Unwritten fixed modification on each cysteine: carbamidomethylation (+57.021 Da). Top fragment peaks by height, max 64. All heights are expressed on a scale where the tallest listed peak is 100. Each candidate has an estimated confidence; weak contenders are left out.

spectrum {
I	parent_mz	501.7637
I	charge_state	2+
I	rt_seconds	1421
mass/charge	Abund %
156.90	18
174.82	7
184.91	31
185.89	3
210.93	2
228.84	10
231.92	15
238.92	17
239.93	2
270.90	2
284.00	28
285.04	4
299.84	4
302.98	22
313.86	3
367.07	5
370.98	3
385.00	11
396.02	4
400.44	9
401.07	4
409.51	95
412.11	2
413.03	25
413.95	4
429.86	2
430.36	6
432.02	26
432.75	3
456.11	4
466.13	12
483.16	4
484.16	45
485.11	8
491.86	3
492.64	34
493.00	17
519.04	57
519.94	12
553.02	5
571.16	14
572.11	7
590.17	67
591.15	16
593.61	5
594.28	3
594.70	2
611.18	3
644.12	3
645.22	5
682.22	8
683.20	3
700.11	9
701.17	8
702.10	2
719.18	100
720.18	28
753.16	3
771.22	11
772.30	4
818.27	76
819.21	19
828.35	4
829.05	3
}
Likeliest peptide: ALVEASEAGR
Assignment confidence: confident, 99%
Alternatives: none
Modified residues: none
Calculated monoisotopic mass: 1001.5142 Da
Precursor error: -1.3 ppm
Intensity explained: 84%
Cleavages seen: 8 of 9
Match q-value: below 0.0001
Order taken from the database: A1-L2
Peak annotations: y1-H2O or a2 = 156.90, y1 = 174.82, b2 = 184.91, y2 = 231.92, b3 = 284.00, y3 = 302.98, a4 = 385.00, y8++ = 409.51, b4 = 413.03, y4 = 432.02, a5 = 456.11, b5-H2O or y9++ = 466.13, b5 = 484.16, b5 iso1 = 485.11, precursor-H2O++ = 492.64, y5 = 519.04, y5 iso1 = 519.94, b6-H2O = 553.02, b6 = 571.16, y6 = 590.17, y6 iso1 = 591.15, b7-H2O = 682.22, b7-H2O iso1 = 683.20, b7 = 700.11, y7 = 719.18, y7 iso1 = 720.18, b8-H2O = 753.16, b8 = 771.22, b8 iso1 = 772.30, y8 = 818.27, y8 iso1 = 819.21, b9 = 828.35

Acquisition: The biological source of the sample is Rhizobium cf. leguminosarum. Sample conditions: material: whole cell lysate; treatment: sulfoquinovose. The protease here was trypsin. Spectra from LTQ Orbitrap Elite, fragmentation method CID. MS2 resolution: low (0.5 m/z tolerance).